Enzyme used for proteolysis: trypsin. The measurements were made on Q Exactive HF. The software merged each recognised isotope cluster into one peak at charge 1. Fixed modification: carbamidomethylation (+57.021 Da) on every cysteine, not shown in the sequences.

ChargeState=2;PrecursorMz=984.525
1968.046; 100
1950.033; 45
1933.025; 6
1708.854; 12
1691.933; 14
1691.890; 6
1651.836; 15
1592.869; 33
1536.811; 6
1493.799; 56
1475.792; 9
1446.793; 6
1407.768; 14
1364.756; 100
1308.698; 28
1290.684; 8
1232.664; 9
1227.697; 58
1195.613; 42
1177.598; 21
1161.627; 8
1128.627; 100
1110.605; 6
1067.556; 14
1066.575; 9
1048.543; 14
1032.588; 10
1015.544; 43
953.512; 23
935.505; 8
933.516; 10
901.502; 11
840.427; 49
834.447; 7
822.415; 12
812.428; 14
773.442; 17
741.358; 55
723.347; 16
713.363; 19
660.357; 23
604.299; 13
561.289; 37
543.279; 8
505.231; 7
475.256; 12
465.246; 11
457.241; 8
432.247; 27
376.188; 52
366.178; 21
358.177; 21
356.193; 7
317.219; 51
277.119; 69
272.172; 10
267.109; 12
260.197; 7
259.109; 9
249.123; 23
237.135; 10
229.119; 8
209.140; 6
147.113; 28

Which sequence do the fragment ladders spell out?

The neutral mass of the precursor (m/z 984.525, 2+) is 1967.035 Da.

With water plus a proton (19.018) as the starting point, the y ladder from the C-terminus reads:
y1 147.113: +128.095 = K
y2 260.197: +113.084 = L/I
y3 317.219: +57.022 = G
y4 432.247: +115.028 = D
y5 561.289: +129.042 = E
y6 660.357: +99.068 = V
y7 773.442: +113.085 = L/I
y8 901.502: +128.060 = Q
y9 1015.544: +114.042 = N
y10 1128.627: +113.083 = L/I
y11 1227.697: +99.070 = V
y12 1364.756: +137.059 = H
y13 1493.799: +129.043 = E
y14 1592.869: +99.070 = V
y15 1691.933: +99.064 = V
MH+ minus the last y ion: 276.11 = a gap that fits E + F (order open)

b ladder as read from the N-terminus, with a proton (1.007) as the base:
b2 277.119: +276.112 = a gap that fits E + F (order open)
b3 376.188: +99.069 = V
b4 475.256: +99.068 = V
b5 604.299: +129.043 = E
b6 741.358: +137.059 = H
b7 840.427: +99.069 = V
b8 953.512: +113.085 = L/I
b9 1067.556: +114.044 = N
b10 1195.613: +128.057 = Q
b11 1308.698: +113.085 = L/I
b12 1407.768: +99.070 = V
b13 1536.811: +129.043 = E
b14 1651.836: +115.025 = D
b15 1708.854: +57.018 = G
Whole peptide (MH+, less water) minus the last b ion: 241.18 = a gap that fits K + L/I (order open)

Partial sequence: <276.112>VVEHVLNQLVEDGLK. I and L are not distinguished.

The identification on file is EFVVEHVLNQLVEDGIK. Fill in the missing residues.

276.112 = EF (calculated 276.111)
Its calculated mass is 1967.036 Da, and the precursor gives 1967.035.

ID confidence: near certain
Explained peaks:
* 147.113 = y1 +K
* 260.197 = y2 +I
* 317.219 = y3 +G
* 432.247 = y4 +D
* 561.289 = y5 +E
* 660.357 = y6 +V
* 773.442 = y7 +L
* 901.502 = y8 +Q
* 1015.544 = y9 +N
* 1128.627 = y10 +L
* 1227.697 = y11 +V
* 1364.756 = y12 +H
* 1493.799 = y13 +E
* 1592.869 = y14 +V
* 1691.933 = y15 +V
* 277.119 = b2 +EF
* 376.188 = b3 +V
* 475.256 = b4 +V
* 604.299 = b5 +E
* 741.358 = b6 +H
* 840.427 = b7 +V
* 953.512 = b8 +L
* 1067.556 = b9 +N
* 1195.613 = b10 +Q
* 1308.698 = b11 +L
* 1407.768 = b12 +V
* 1536.811 = b13 +E
* 1651.836 = b14 +D
* 1708.854 = b15 +G
* 543.279 = y5-H2O
* 1475.792 = y13-H2O
* 259.109 = b2-H2O
* 358.177 = b3-H2O
* 457.241 = b4-H2O
* 723.347 = b6-H2O
* 822.415 = b7-H2O
* 935.505 = b8-H2O
* 1177.598 = b10-H2O
* 1290.684 = b11-H2O
* 249.123 = a2
* 713.363 = a6
* 812.428 = a7
* 1968.046 = parent
* 209.140 = int(HV-CO)
* 229.119 = int(VE)
* 237.135 = int(HV)
* 267.109 = int(EH)
* 356.193 = int(LNQ)
* 366.178 = int(VEH)
* 465.246 = int(VVEH)